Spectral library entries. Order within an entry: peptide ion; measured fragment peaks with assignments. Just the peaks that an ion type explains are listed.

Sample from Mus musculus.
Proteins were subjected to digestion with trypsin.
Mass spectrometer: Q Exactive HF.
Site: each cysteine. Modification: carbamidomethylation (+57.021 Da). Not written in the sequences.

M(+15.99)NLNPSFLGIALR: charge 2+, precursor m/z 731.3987
```text
112.087 [0.061] = Imm-R-NH3
120.081 [0.463] = Imm-F
158.092 [0.109] = y1-NH3
175.119 [0.488] = y1
198.087 [0.205] = b2-CH4SO
212.103 [0.070] = internal-NP
228.132 [0.060] = internal-NL
233.165 [0.096] = internal-FL-CO
245.057 [0.194] = b2-NH3
261.161 [0.067] = internal-FL
262.089 [0.756] = b2
311.172 [0.255] = b3-CH4SO
357.165 [0.065] = b3-H2O
359.238 [0.109] = y3
375.166 [0.348] = b3
502.261 [0.099] = internal-PSFLG
529.351 [0.172] = y5
642.421 [0.117] = y6
789.484 [0.114] = y7
876.519 [0.128] = y8
956.542 [0.093] = y9-NH3
973.585 [1.000] = y9
1070.578 [0.066] = y10-NH3
1087.635 [0.352] = y10
```
Estimated confidence: 0.99

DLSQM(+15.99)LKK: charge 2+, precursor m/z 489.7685
```text
86.097 [0.333] = Imm-L/I
88.040 [0.028] = a1
130.086 [0.136] = y1-NH3
147.113 [0.200] = y1
201.123 [1.000] = a2
229.118 [0.103] = b2
275.207 [0.064] = y2
363.135 [0.048] = internal-SQM(+15.99)
388.287 [0.030] = y3
535.322 [0.029] = y4
750.416 [0.047] = y6
```
Estimated confidence: 0.99